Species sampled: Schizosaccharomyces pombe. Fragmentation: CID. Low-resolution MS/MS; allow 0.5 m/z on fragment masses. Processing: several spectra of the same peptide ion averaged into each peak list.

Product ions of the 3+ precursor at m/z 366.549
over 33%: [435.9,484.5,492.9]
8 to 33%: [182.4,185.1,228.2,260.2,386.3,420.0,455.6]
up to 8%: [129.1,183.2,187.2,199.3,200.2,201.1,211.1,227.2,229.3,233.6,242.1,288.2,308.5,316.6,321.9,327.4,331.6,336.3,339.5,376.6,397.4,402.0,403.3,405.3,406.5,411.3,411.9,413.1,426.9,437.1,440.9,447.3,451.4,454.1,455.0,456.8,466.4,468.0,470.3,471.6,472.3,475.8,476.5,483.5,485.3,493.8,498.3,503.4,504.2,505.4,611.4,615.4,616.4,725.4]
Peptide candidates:
* LNVRPEELK (prob. 0.99)
PTMs: none
Elemental formula: C48H84N14O15
Backbone bonds with an ion: 5 of 8
Ion assignments:
b2-NH3: 211.1
b2: 228.2
y2: 260.2
y6(2+): 386.3
b7(2+): 420.0
y7(2+): 435.9
y8(2+): 492.9
y5: 615.4
y5 isotope: 616.4